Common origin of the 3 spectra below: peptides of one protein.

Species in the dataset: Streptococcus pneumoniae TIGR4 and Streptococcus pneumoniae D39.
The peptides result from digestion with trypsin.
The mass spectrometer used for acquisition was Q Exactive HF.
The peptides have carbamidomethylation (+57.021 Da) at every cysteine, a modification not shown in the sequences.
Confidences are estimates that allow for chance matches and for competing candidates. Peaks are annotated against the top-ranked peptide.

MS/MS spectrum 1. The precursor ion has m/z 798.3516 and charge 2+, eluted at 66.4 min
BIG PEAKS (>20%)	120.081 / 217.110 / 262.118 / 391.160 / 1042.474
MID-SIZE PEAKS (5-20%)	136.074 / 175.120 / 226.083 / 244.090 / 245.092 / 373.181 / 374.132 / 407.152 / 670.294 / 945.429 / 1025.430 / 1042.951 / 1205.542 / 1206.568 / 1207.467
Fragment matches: 175.120 [y1]; 670.294 [y6]; 945.429 [y8]; 1042.474 [y9]; 1205.542 [y10]; 262.118 [b2]; 391.160 [b3]; 245.092 [b2-NH3]; 374.132 [b3-NH3]; 226.083 [int. NE-H2O]; 244.090 [int. NE]; 407.152 [int. NEY]; 120.081 [immonium F]; 136.074 [immonium Y]
Top hit: FNEYPFQYSGGMR (confident)

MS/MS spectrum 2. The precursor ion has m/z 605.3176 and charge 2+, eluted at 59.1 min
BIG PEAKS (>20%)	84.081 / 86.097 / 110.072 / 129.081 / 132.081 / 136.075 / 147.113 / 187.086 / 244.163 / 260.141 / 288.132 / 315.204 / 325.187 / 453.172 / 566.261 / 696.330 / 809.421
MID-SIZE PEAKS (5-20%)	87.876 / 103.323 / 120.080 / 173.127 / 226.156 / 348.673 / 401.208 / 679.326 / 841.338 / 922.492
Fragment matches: 147.113 [y1]; 244.163 [y2]; 315.204 [y3]; 696.330 [y6]; 348.673 [y6²⁺]; 809.421 [y7]; 922.492 [y8]; 288.132 [b2]; 226.156 [y2-H2O]; 260.141 [a2]; 453.172 [int. HEDA]; 84.081 [immonium K-NH3]; 86.097 [immonium L/I]; 110.072 [immonium H]
Top hit: TWLLHEDAPK (confident)

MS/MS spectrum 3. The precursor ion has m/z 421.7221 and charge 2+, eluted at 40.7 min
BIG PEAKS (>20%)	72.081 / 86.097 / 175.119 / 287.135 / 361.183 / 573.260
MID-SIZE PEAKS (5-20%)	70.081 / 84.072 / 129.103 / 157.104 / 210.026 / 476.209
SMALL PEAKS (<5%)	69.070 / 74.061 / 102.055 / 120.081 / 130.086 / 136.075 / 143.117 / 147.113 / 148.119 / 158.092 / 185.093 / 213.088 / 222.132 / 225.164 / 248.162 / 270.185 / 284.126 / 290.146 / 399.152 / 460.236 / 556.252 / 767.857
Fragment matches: 175.119 [y1]; 290.146 [y2]; 361.183 [y3]; 476.209 [y4]; 573.260 [y5]; 287.135 [y5²⁺]; 158.092 [y1-NH3]; 129.103 [a2]; 185.093 [int. PD-CO]; 213.088 [int. PD]; 284.126 [int. PDA]; 399.152 [int. PDAD]; 72.081 [immonium V]; 86.097 [immonium L/I]
Top hit: VGIPDADR (confident)

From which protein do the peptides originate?
Oligopeptide transport ATP-binding protein AmiE (amiE, P0A2U8, Streptococcus pneumoniae).

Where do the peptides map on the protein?
VGIPDADR (144-151), FNEYPFQYSGGMR (153-165), TWLLHEDAPK (321-330).

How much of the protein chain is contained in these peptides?
9% of the sequence (31 out of 355 residues).